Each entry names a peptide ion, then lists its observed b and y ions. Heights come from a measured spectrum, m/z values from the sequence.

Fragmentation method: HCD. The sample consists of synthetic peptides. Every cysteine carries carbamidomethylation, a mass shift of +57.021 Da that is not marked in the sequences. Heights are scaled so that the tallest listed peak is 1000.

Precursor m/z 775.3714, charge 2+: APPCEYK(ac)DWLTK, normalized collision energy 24
1) 147.113=30 = y1
2) 169.097=230 = b2
3) 248.160=50 = y2
4) 361.245=20 = y3
5) 426.181=20 = b4
6) 547.324=60 = y4
7) 555.223=30 = b5
8) 662.351=30 = y5
9) 691.326=510 = y10 2+
10) 718.286=20 = b6
11) 739.853=1000 = y11 2+
12) 832.456=30 = y6
13) 888.392=20 = b7
14) 995.520=50 = y7
15) 1003.419=40 = b8
16) 1124.562=40 = y8
17) 1284.593=50 = y9
18) 1302.582=20 = b10
19) 1381.646=550 = y10

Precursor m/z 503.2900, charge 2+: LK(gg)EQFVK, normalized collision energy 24
1) 147.113=410 = y1
2) 246.181=150 = y2
3) 261.158=50 = y4 2+
4) 356.229=200 = b2
5) 393.250=100 = y3
6) 446.748=410 = y6 2+
7) 485.272=150 = b3
8) 521.308=120 = y4
9) 613.330=80 = b4
10) 650.351=1000 = y5
11) 760.399=210 = b5
12) 859.467=330 = b6
13) 892.489=360 = y6

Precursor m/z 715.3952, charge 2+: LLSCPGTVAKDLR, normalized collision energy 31
1) 175.119=61 = y1
2) 227.175=232 = b2
3) 288.203=537 = y2
4) 314.207=85 = b3
5) 403.230=37 = y3
6) 474.238=37 = b4
7) 478.780=281 = y9 2+
8) 558.795=159 = y10 2+
9) 602.311=171 = y11 2+
10) 658.853=85 = y12 2+
11) 701.430=61 = y6
12) 802.478=49 = y7
13) 859.500=110 = y8
14) 956.552=1000 = y9
15) 1116.583=85 = y10
16) 1142.587=122 = b11
17) 1203.615=317 = y11

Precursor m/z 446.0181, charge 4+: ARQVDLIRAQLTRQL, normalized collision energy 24
1) 132.102=50 = y1
2) 178.606=20 = b3 2+
3) 228.146=80 = b2
4) 259.158=10 = y4 2+
5) 285.653=200 = b5 2+
6) 342.195=40 = b6 2+
7) 356.204=360 = b3
8) 404.591=50 = y10 3+
9) 416.262=90 = y3
10) 455.272=170 = b4
11) 455.937=10 = b12 3+
12) 493.299=270 = y8 2+
13) 507.971=20 = b13 3+
14) 512.307=30 = b9 2+
15) 517.309=230 = y4
16) 549.841=1000 = y9 2+
17) 550.657=120 = b14 3+
18) 570.299=410 = b5
19) 570.676=30 = y14 3+
20) 576.336=270 = b10 2+
21) 606.383=990 = y10 2+
22) 630.393=70 = y5
23) 632.878=50 = b11 2+
24) 663.896=690 = y11 2+
25) 683.383=60 = b6
26) 713.430=10 = y12 2+

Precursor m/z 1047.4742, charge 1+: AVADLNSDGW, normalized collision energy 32
1) 171.113=640 = b2
2) 205.097=180 = y1
3) 242.150=200 = b3
4) 262.119=220 = y2
5) 357.177=1000 = b4
6) 377.146=120 = y3
7) 464.178=120 = y4
8) 470.261=250 = b5
9) 578.221=150 = y5
10) 584.304=100 = b6
11) 671.336=80 = b7
12) 691.305=60 = y6
13) 786.363=40 = b8
14) 843.384=20 = b9
15) 877.369=10 = y8

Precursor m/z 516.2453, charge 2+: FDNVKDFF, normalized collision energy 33
1) 166.086=1000 = y1
2) 263.103=690 = b2
3) 313.155=130 = y2
4) 377.146=350 = b3
5) 476.214=100 = b4
6) 556.277=820 = y4
7) 604.309=290 = b5
8) 655.345=190 = y5
9) 719.336=500 = b6
10) 769.388=290 = y6
11) 866.404=210 = b7
12) 884.415=390 = y7

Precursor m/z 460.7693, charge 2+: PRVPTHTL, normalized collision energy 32
1) 132.102=210 = y1
2) 233.150=330 = y2
3) 254.161=210 = b2
4) 276.169=20 = b5 2+
5) 344.698=640 = b6 2+
6) 353.230=100 = b3
7) 370.208=70 = y3
8) 395.222=830 = b7 2+
9) 412.243=10 = y7 2+
10) 450.282=20 = b4
11) 551.330=1000 = b5
12) 568.309=30 = y5
13) 667.377=20 = y6
14) 688.389=380 = b6
15) 823.478=10 = y7

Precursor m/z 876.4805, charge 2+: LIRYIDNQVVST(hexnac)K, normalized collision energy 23
1) 147.113=20 = y1
2) 383.277=50 = b3
3) 451.240=30 = y2
4) 538.272=140 = y3
5) 558.314=60 = b9 2+
6) 607.848=60 = b10 2+
7) 637.340=60 = y4
8) 659.424=20 = b5
9) 736.409=20 = y5
10) 774.451=1000 = b6
11) 888.494=30 = b7
12) 978.510=350 = y7
13) 1115.621=120 = b9
14) 1214.689=290 = b10
15) 1301.721=90 = b11

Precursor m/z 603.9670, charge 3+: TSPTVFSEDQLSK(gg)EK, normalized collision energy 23
1) 147.113=20 = y1
2) 189.087=290 = b2
3) 276.155=30 = y2
4) 359.708=20 = y5 2+
5) 423.738=20 = y6 2+
6) 481.251=20 = y7 2+
7) 486.256=20 = b5
8) 518.293=50 = y3
9) 589.288=30 = y9 2+
10) 605.325=250 = y4
11) 633.324=20 = b6
12) 662.823=70 = y10 2+
13) 712.357=40 = y11 2+
14) 718.409=110 = y5
15) 762.881=50 = y12 2+
16) 767.873=10 = b13 2+
17) 811.407=1000 = y13 2+
18) 846.468=30 = y6
19) 854.923=30 = y14 2+
20) 961.495=20 = y7
21) 1090.537=10 = y8
22) 1092.484=20 = b10
23) 1177.570=20 = y9
24) 1324.638=10 = y10

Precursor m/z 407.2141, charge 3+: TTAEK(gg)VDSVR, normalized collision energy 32
1) 175.119=90 = y1
2) 203.103=220 = b2
3) 274.140=20 = b3
4) 274.187=80 = y2
5) 361.219=580 = y3
6) 403.182=30 = b4
7) 409.230=100 = y6 2+
8) 473.751=20 = y7 2+
9) 476.246=1000 = y4
10) 509.270=40 = y8 2+
11) 575.315=600 = y5
12) 645.320=10 = b5
13) 817.453=120 = y6
14) 946.495=40 = y7

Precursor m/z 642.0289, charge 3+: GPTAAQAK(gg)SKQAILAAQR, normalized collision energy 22
1) 155.081=120 = b2
2) 256.129=150 = b3
3) 327.166=150 = b4
4) 374.215=210 = y3
5) 398.203=220 = b5
6) 445.252=340 = y4
7) 527.786=200 = b10 2+
8) 558.336=780 = y5
9) 591.815=410 = b11 2+
10) 627.333=540 = b12 2+
11) 664.394=320 = y11 2+
12) 671.420=370 = y6
13) 683.875=890 = b13 2+
14) 699.912=500 = y12 2+
15) 740.418=400 = b14 2+
16) 742.457=410 = y7
17) 763.942=860 = y13 2+
18) 775.936=180 = b15 2+
19) 799.460=1000 = y14 2+
20) 834.979=650 = y15 2+
21) 870.516=170 = y8
22) 885.503=430 = y16 2+

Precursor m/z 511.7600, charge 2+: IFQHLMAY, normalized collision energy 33
1) 182.081=1000 = y1
2) 253.118=280 = y2
3) 261.160=50 = b2
4) 320.184=30 = b5 2+
5) 389.218=60 = b3
6) 526.277=420 = b4
7) 634.302=90 = y5
8) 639.361=430 = b5
9) 762.360=40 = y6
10) 770.402=230 = b6
11) 841.439=130 = b7
12) 909.429=110 = y7

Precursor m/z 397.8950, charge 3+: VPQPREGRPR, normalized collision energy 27
1) 197.128=13 = b2
2) 243.151=237 = y4 2+
3) 272.172=13 = y2
4) 434.249=105 = y7 2+
5) 498.278=158 = y8 2+
6) 546.805=1000 = y9 2+
7) 707.383=53 = b6